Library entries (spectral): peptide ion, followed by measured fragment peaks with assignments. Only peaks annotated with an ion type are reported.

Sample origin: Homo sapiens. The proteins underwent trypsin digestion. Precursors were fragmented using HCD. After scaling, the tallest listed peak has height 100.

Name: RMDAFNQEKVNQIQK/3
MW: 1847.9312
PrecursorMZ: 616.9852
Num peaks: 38
120.081 43 imm(F)
129.103 100 y1-H2O
130.087 27 y1-NH3
147.113 54 y1
243.109 27 internal-NQ
257.162 35 y2-H2O
258.145 61 y2-NH3
275.172 42 y2
342.177 13 internal-VNQ
368.163 8 b6^2
388.255 19 y3
403.176 43 b3
429.259 13 y7^2
432.196 13 b7^2
474.213 76 b4
601.289 16 b10-H2O^2
601.791 16 b10-NH3^2
610.299 42 b10^2
611.312 80 precursor-NH3^3
621.282 94 b5
630.359 53 y5
667.322 33 b11^2
722.833 20 b12-NH3^2
723.337 20 b12-NH3^2 M+1
729.426 75 y6
731.344 41 b12^2
735.325 64 b6
779.377 16 b13-NH3^2
787.892 25 b13^2
835.385 17 a7
851.915 14 b14^2
852.422 19 b14^2 M+1
857.525 47 y7
863.385 59 b7
975.395 17 b8-NH3
986.559 21 y8
992.430 87 b8
1120.511 7 b9
Certainty: near certain, 99%

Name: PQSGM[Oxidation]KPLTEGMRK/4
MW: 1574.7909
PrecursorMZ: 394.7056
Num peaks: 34
129.103 100 y1-H2O
130.087 5 y1-NH3
147.113 12 y1
183.150 44 internal-PL-CO
198.124 10 a2
211.145 23 internal-PL
226.120 41 b2
246.142 42 y4^2
292.098 5 internal-SGM[Oxidation]
301.660 15 y5-H2O^2
303.214 9 y2
311.173 35 y8^3
313.151 11 b3
361.188 17 y6^2
370.172 18 b4
378.707 41 precursor-CH4SO^4
378.957 42 precursor-CH4SO^4 M+1
390.453 16 precursor-NH3^4
417.730 17 y7^2
428.225 13 b8^2
434.256 10 y3
450.900 9 y12^3
453.208 20 b5-CH4SO
457.249 21 y8-H2O^2
466.256 95 y8^2
469.741 10 b9-H2O^2
491.277 83 y4
517.211 10 b5
530.303 6 y9^2
602.314 12 y5-H2O
620.318 48 y5
721.367 79 y6
834.454 27 y7
931.510 13 y8
Certainty: near certain, 99%

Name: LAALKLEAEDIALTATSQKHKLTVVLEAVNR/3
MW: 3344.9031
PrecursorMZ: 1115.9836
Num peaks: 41
110.073 4 imm(H)
157.135 9 a2
175.120 5 y1
185.130 22 b2
242.188 10 internal-LK
256.167 75 b3
341.257 23 a4
369.253 30 b4
459.271 13 y4
497.347 13 b5
592.423 4 b6-H2O
610.435 35 b6
689.918 10 y12^2
701.403 10 y6
739.474 23 b7
800.463 10 y7
810.517 13 b8
912.032 4 y16^2
998.078 13 y18^2
1000.584 15 y9
1054.613 19 y19^2
1090.142 11 y20^2
1090.638 22 y20^2 M+1
1109.996 5 precursor-H2O^3
1110.311 17 precursor-NH3^3
1113.672 22 y10
1146.669 17 y21^2
1167.674 6 b11
1241.765 14 y11
1268.734 16 y23^2
1269.224 35 y23^2 M+1
1304.234 15 y24^2
1368.765 42 y25^2
1378.831 16 y12
1379.823 18 b26^2
1416.790 5 y26-NH3^2
1417.304 11 y26-NH3^2 M+1
1425.302 38 y26^2
1425.801 100 y26^2 M+1
1489.353 15 y27^2
1489.848 38 y27^2 M+1
Certainty: near certain, 99%

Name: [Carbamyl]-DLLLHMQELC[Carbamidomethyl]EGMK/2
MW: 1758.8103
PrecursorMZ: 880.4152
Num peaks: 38
104.053 9 imm(M)
110.071 59 imm(H)
129.102 40 y1-H2O
130.086 28 y1-NH3
133.043 10 imm(C(cam))
147.113 33 y1
199.180 7 internal-LL-CO
223.155 9 internal-LH-CO
227.175 5 internal-LL
244.129 20 a2
251.150 13 internal-LH
260.106 8 internal-MQ
269.107 18 internal-HM
272.124 100 b2
278.153 9 y2
290.081 6 internal-C[Carbamidomethyl]E
335.175 31 y3
347.102 17 internal-C[Carbamidomethyl]EG
357.214 6 a3
382.192 5 internal-LHM
385.208 56 b3
389.149 8 internal-MQE
446.207 5 y4-H2O
464.217 11 y4
498.292 8 b4
526.210 7 internal-HMQE
624.249 18 y5
635.351 18 b5
737.331 18 y6
766.398 5 b6
866.376 15 y7
894.448 7 b7
976.423 5 y8-H2O
977.409 8 y8-NH3
994.438 15 y8
1023.494 12 b8
1125.474 26 y9
1262.528 14 y10
Certainty: near certain, 99%

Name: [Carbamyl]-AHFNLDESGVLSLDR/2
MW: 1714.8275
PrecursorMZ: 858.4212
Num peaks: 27
110.072 56 imm(H)
120.081 19 imm(F)
173.129 7 internal-LS-CO
175.119 42 y1
201.123 7 internal-LS
224.114 13 a2
252.109 100 b2
257.139 6 internal-HF-CO
285.134 11 internal-HF
371.181 6 a3
399.177 28 b3
490.262 14 y4
513.221 24 b4
603.347 13 y5
626.304 11 b5
741.333 7 b6
759.436 12 y7
792.891 7 y14-NH3^2
801.400 42 y14^2
846.469 19 y8
849.908 25 precursor-NH3^2
975.512 31 y9
1090.538 46 y10
1203.624 25 y11
1300.642 7 y12-NH3
1317.665 59 y12
1464.734 49 y13
Certainty: near certain, 99%